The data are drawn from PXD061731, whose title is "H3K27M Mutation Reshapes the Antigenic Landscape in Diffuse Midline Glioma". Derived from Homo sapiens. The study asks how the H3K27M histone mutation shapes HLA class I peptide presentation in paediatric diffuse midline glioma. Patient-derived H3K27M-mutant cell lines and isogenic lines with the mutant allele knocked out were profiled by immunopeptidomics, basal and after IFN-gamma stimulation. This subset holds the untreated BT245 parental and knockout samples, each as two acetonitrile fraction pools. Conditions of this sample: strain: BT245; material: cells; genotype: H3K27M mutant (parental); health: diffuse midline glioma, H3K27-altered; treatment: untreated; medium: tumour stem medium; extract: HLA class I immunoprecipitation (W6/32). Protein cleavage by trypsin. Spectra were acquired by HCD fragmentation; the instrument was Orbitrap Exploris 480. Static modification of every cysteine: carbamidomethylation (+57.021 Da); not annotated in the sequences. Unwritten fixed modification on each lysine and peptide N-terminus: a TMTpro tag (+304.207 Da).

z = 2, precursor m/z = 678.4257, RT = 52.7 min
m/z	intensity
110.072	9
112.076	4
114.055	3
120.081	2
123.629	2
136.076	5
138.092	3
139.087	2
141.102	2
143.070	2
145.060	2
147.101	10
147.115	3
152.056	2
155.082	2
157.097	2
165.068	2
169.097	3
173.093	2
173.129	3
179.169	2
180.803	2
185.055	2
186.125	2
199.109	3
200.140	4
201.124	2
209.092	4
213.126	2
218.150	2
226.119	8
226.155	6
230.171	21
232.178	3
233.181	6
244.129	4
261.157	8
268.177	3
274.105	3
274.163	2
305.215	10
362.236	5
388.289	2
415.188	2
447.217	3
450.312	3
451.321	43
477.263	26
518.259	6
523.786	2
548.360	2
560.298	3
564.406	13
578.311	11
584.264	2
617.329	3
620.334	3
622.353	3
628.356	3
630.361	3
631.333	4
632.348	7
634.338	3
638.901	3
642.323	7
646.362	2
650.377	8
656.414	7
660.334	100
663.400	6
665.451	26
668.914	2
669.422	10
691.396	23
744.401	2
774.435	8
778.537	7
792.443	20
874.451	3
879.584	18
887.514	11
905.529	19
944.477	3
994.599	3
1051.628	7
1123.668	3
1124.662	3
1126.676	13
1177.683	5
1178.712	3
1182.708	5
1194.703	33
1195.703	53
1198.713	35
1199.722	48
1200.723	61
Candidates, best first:
- GTDITLK - more likely than not
- GDTITLK - less likely
The order of two neighbouring residues is in doubt.
Observed mass: 1354.837 Da
Peak assignments (top candidate): intact tag at 305.215; b1 at 362.236; y1 at 451.321; b3-H2O at 560.298; y2 at 564.406; b3 at 578.311; a4 at 663.400; y3 at 665.451; precursor-H2O²⁺ at 669.422; b4 at 691.396; b5-H2O at 774.435; y4 at 778.537; b5 at 792.443; b6-H2O at 887.514; b6 at 905.529